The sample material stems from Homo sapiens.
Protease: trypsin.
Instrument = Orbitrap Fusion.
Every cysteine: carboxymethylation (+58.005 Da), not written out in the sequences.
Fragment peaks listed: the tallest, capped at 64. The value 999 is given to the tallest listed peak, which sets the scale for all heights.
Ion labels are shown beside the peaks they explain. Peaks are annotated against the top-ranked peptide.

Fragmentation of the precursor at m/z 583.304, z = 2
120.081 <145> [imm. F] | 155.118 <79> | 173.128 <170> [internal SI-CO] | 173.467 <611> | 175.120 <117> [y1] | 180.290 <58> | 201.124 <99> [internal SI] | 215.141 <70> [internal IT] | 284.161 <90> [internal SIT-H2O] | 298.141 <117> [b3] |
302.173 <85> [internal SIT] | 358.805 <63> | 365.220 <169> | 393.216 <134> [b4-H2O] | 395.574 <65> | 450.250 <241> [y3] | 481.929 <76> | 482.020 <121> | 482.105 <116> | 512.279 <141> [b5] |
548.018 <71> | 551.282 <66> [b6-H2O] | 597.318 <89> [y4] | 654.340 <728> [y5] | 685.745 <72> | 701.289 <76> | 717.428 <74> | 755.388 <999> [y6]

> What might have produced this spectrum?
{"(-17.03)-QVSITGFFQR": "99%"}

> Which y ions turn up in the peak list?
y1, y3, y4, y5 and y6.

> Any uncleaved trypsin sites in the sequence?
No.